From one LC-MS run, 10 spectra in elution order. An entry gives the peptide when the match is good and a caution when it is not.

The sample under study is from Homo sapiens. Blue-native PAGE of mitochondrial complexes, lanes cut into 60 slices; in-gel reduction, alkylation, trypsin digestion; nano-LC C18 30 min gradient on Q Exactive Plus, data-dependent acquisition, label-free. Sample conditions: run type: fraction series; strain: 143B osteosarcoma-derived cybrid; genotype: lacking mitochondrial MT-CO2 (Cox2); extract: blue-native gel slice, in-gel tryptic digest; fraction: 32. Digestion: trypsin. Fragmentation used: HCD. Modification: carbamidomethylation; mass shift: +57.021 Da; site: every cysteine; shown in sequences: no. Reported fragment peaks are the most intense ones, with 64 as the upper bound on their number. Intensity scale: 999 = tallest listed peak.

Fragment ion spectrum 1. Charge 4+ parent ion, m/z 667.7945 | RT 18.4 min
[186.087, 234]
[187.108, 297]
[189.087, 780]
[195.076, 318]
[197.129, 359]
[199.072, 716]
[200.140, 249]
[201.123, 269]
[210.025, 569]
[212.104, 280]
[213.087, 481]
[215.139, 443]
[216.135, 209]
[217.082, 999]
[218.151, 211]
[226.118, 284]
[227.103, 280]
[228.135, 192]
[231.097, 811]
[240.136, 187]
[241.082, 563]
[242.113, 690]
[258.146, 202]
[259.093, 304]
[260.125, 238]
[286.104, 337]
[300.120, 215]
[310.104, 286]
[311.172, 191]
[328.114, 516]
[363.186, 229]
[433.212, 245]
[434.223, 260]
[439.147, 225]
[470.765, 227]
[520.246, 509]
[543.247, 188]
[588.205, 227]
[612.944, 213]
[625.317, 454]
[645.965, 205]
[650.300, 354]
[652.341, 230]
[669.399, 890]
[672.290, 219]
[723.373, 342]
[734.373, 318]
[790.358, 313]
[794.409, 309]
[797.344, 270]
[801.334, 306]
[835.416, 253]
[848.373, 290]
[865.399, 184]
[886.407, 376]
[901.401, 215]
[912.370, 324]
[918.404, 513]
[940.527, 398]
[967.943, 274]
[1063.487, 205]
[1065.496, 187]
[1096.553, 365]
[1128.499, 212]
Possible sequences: {"EESESTAVGQAHSDISKDM(+15.99)SEASEK": 0.90}
Molecular formula: C105H170N30O49S | Mass error: +1.3 ppm | Species: Homo sapiens
Peak assignments:
228.135 → internal AVG
231.097 → a2
241.082 → b2-18
242.113 → internal STA-18
258.146 → y2-18
259.093 → b2
260.125 → internal STA
328.114 → b3-18
363.186 → y3
434.223 → y4
650.300 → y6
790.358 → y14^2
797.344 → y7
886.407 → y17-64^2
912.370 → y8
918.404 → y17^2
967.943 → y18^2
1063.487 → y10-64

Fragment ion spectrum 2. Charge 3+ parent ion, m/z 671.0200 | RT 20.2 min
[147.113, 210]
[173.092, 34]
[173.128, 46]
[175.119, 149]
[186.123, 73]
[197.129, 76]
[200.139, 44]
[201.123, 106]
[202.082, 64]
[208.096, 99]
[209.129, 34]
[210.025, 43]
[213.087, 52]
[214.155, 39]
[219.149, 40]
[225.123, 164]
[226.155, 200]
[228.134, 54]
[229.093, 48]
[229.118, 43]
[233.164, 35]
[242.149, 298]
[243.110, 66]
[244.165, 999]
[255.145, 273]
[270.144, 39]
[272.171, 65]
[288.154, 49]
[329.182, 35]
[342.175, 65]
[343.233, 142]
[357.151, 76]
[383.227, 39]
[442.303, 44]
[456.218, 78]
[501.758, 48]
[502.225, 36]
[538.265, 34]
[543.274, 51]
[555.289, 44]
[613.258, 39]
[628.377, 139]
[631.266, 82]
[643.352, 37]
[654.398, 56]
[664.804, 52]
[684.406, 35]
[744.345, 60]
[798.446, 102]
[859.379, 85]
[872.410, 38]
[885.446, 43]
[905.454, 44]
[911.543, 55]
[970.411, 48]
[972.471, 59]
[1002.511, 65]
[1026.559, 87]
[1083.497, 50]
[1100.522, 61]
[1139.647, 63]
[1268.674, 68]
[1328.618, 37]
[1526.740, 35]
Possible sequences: {"IQSNDGKELDINNQVVPK": 0.99}
Molecular formula: C85H143N25O31 | Mass error: -0.0 ppm | Species: Homo sapiens
Peak assignments:
147.113 → y1
186.123 → internal GK
197.129 → internal VP
200.139 → internal IN-28
201.123 → internal LD-28
202.082 → internal SN
214.155 → a2
225.123 → b2-17
226.155 → y2-18
228.134 → internal IN
229.093 → internal NN
229.118 → internal LD
242.149 → b2
243.110 → internal NQ
244.165 → y2
329.182 → b3
342.175 → internal INN
343.233 → y3
357.151 → internal NNQ
442.303 → y4
456.218 → internal NNQV
684.406 → y6
798.446 → y7
872.410 → b8
885.446 → y16^2
1026.559 → y9
1083.497 → b10-17
1100.522 → b10
1139.647 → y10
1268.674 → y11

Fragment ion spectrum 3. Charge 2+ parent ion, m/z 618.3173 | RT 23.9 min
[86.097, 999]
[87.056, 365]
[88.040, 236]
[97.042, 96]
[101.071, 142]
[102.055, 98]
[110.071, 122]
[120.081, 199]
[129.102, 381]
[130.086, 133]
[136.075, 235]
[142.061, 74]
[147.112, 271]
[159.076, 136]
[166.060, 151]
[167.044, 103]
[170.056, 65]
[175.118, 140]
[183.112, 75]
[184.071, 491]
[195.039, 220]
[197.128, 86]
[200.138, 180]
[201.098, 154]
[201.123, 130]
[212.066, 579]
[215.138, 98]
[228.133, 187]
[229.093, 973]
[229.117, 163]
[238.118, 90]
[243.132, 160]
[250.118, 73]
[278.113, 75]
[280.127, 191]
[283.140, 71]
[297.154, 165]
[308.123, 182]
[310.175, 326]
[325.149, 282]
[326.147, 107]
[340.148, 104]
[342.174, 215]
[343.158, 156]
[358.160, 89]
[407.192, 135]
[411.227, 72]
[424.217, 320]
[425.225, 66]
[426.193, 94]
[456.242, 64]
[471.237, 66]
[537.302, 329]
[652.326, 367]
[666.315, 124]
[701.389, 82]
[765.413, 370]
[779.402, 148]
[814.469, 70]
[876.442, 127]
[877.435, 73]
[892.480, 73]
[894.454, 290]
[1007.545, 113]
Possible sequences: {"NNLEIDLNYK": 0.99}
Molecular formula: C54H86N14O19 | Mass error: +0.6 ppm | Species: Homo sapiens
Peak assignments:
86.097 → imm L/I
87.056 → a1
88.040 → imm D
102.055 → imm E
129.102 → y1-18
130.086 → y1-17
136.075 → imm Y
147.112 → y1
200.138 → internal NL-28
201.098 → a2
201.123 → internal ID-28
212.066 → b2-17
215.138 → internal LE-28
228.133 → internal NL
229.093 → b2
229.117 → internal ID
243.132 → internal LE
250.118 → internal NY-28
278.113 → internal NY
310.175 → y2
325.149 → b3-17
340.148 → internal EID-18
342.174 → b3
343.158 → internal DLN
358.160 → internal EID
407.192 → y3-17
424.217 → y3
456.242 → internal IDLN
537.302 → y4
652.326 → y5
765.413 → y6
876.442 → y7-18
877.435 → y7-17
894.454 → y7
1007.545 → y8

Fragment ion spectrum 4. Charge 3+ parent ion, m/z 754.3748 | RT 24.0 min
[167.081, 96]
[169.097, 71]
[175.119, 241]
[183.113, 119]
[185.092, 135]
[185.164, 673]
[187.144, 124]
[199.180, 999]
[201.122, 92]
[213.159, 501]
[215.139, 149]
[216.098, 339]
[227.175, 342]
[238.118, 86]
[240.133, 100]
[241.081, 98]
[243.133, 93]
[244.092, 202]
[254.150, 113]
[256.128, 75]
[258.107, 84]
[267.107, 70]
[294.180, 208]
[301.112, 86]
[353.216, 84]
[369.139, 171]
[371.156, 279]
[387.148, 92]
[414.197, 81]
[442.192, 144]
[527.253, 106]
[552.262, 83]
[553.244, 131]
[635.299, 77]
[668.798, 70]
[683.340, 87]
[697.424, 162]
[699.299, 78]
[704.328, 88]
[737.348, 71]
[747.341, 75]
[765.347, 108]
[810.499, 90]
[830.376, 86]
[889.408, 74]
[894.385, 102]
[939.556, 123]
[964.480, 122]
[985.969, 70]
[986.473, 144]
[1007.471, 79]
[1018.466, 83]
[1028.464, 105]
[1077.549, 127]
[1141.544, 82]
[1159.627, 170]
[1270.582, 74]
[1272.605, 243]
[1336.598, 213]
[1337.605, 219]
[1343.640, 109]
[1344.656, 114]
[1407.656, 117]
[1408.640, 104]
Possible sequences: {"LLEEQLQHEISNKM(+15.99)EEFK": 0.99}
Molecular formula: C98H157N25O34S | Mass error: -0.9 ppm | Species: Homo sapiens
Peak assignments:
199.180 → a2
227.175 → b2
294.180 → y2
369.139 → internal EEQ-18
387.148 → internal EEQ
414.197 → y6^2
552.262 → y4
635.299 → y5-64
699.299 → y5
704.328 → y11^2
1028.464 → y8
1077.549 → y9-64
1141.544 → y9
1270.582 → y10
1407.656 → y11

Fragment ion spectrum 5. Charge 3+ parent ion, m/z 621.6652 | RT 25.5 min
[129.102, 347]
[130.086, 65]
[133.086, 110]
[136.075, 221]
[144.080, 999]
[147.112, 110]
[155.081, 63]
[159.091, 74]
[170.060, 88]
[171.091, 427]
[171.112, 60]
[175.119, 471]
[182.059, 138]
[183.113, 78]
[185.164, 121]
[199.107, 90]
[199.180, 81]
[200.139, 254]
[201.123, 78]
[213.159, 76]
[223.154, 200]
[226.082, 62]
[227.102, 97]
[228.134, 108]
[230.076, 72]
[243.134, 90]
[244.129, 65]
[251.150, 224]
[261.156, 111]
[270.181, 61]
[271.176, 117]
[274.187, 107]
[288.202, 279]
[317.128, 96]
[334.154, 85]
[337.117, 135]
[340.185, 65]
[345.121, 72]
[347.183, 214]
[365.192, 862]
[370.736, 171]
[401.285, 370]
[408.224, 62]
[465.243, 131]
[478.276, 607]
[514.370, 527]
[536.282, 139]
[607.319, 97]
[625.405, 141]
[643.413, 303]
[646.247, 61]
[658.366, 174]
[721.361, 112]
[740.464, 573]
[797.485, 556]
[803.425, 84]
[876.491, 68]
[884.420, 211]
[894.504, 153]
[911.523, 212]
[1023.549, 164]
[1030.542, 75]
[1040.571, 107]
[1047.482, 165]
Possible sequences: {"NLHIPTM(+15.99)ENGPELILR": 0.99}
Molecular formula: C81H135N23O25S | Mass error: +0.9 ppm | Species: Homo sapiens
Peak assignments:
155.081 → internal GP
171.112 → internal PT-28
175.119 → y1
199.107 → internal PT
200.139 → a2
223.154 → internal LH-28
227.102 → internal PE
228.134 → b2
243.134 → internal EL
251.150 → internal LH
271.176 → y2-17
288.202 → y2
340.185 → internal PEL
347.183 → b3-18
365.192 → b3
370.736 → y6^2
401.285 → y3
478.276 → b4
514.370 → y4
625.405 → y5-18
643.413 → y5
646.247 → internal PTM(+15.99)ENG
658.366 → b6-18
740.464 → y6
797.485 → y7
894.504 → y8-17
911.523 → y8
1023.549 → y9-17
1040.571 → y9

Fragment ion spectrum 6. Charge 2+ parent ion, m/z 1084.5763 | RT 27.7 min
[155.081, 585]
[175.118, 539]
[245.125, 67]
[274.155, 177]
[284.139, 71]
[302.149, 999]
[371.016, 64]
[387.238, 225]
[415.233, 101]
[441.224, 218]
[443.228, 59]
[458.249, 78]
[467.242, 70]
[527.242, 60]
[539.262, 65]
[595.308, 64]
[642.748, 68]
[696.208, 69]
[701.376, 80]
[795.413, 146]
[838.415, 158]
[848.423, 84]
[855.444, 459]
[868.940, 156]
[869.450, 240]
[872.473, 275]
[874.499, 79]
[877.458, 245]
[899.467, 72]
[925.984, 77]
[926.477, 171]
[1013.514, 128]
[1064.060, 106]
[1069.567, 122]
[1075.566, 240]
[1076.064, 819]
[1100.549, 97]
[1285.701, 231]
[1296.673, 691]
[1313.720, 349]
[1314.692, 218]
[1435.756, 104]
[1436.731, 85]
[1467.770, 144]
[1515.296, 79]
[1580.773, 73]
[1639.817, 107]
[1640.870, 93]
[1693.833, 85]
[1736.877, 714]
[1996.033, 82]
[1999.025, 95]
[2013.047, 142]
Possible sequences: {"GPFLPGFRPVSSAPGPGWVSR": 0.99}
Molecular formula: C102H150N28O25 | Mass error: +2.5 ppm | Species: Homo sapiens
Peak assignments:
155.081 → b2
175.118 → y1
245.125 → y2-17
274.155 → a3
284.139 → b3-18
302.149 → b3
387.238 → a4
415.233 → b4
458.249 → internal PGFR
701.376 → y6
838.415 → y8-17
855.444 → y8
868.940 → y17-17^2
872.473 → b8
877.458 → y17^2
926.477 → y9
1013.514 → y10
1075.566 → p-18^2
1076.064 → p-17^2
1100.549 → y11
1296.673 → y13
1435.756 → y14-17
1467.770 → b15
1639.817 → y16-17
1736.877 → y17-17
1996.033 → y19-18

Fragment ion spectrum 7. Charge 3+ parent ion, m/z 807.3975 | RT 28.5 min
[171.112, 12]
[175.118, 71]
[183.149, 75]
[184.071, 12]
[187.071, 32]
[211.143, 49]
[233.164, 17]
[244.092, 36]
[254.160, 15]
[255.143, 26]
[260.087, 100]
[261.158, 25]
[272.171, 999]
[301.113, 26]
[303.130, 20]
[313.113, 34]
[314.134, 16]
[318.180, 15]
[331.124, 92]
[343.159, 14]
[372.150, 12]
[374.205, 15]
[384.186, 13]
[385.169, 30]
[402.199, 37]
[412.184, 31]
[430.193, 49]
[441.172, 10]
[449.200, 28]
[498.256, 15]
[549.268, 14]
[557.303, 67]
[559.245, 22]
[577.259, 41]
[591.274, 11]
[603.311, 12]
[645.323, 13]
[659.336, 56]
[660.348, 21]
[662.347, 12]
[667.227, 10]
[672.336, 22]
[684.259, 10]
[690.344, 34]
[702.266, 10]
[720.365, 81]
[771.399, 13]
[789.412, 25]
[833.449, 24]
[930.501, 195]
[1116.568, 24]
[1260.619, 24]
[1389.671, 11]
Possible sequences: {"SGDAVFLVNEGAGSGEPLYGLDPR": 0.99}
Molecular formula: C106H162N28O37 | Mass error: +2.1 ppm | Species: Homo sapiens
Peak assignments:
171.112 → internal AV
175.118 → y1
183.149 → internal PL-28
187.071 → internal DA
211.143 → internal PL
233.164 → internal FL-28
244.092 → internal NE
254.160 → y2-18
255.143 → y2-17
260.087 → b3
261.158 → internal FL
272.171 → y2
301.113 → internal NEG
303.130 → a4
313.113 → b4-18
318.180 → internal AVF
331.124 → b4
343.159 → internal VNE
372.150 → internal NEGA
374.205 → internal PLY
402.199 → a5
412.184 → b5-18
430.193 → b5
449.200 → internal YGLD
549.268 → a6
557.303 → y5
559.245 → b6-18
577.259 → b6
659.336 → internal PLYGLD
662.347 → a7
672.336 → b7-18
690.344 → b7
720.365 → y6
771.399 → b8-18
789.412 → b8
833.449 → y7
930.501 → y8
1116.568 → y10
1260.619 → y12

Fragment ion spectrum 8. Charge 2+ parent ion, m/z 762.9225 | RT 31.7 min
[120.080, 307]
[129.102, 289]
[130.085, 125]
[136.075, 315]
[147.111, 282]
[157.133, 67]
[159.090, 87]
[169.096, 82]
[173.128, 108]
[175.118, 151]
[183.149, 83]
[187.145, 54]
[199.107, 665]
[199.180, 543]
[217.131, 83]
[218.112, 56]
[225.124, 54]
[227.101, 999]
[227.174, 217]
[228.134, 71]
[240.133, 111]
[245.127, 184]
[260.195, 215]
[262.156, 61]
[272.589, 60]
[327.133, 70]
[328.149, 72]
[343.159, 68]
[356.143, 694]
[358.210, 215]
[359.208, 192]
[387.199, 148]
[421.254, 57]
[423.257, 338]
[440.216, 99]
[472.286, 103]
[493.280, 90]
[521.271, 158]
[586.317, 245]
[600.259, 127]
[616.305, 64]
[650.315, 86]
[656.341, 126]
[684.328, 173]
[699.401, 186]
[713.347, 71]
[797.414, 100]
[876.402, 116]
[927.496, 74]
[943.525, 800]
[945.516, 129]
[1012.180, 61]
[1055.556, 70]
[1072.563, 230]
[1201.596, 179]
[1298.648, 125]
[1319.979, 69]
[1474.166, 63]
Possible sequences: {"LLPEEPFLYYLK": 0.99}
Molecular formula: C77H113N13O19 | Mass error: +1.9 ppm | Species: Homo sapiens
Peak assignments:
120.080 → imm F
129.102 → y1-18
130.085 → y1-17
136.075 → imm Y
147.111 → y1
199.180 → a2
227.174 → b2
260.195 → y2
356.143 → internal PEE
358.210 → internal PFL
423.257 → y3
440.216 → internal LYY
521.271 → internal PFLY
586.317 → y4
600.259 → internal PEEPF
684.328 → internal PFLYY
699.401 → y5
713.347 → internal PEEPFL
797.414 → internal PFLYYL
943.525 → y7
1072.563 → y8
1201.596 → y9
1298.648 → y10

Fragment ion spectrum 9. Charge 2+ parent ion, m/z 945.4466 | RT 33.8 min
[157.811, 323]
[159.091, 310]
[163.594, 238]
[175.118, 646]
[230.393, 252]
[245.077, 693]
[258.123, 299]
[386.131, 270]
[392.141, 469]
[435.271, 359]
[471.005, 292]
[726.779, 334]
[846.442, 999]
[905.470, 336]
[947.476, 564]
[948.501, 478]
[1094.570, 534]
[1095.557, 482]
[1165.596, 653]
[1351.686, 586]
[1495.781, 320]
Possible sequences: {"EDFFWAFTPAAGDFIR": 0.99}
Molecular formula: C92H120N20O24 | Mass error: +0.1 ppm | Species: Homo sapiens
Peak assignments:
159.091 → imm W
175.118 → y1
245.077 → b2
258.123 → internal WA
392.141 → b3
435.271 → y3
846.442 → y8
947.476 → y9
1094.570 → y10
1165.596 → y11
1351.686 → y12

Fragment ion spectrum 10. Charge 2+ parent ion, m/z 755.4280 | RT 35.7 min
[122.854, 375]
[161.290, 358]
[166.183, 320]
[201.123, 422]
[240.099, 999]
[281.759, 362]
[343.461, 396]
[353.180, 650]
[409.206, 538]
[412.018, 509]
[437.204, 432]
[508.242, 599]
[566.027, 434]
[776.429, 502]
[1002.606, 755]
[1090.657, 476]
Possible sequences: {"(-17.03)-QPDIALLGFLGVQR": 0.60, "other": 0.40}
Peak assignments:
409.206 → a4
437.204 → b4
508.242 → b5
776.429 → y7
1002.606 → y9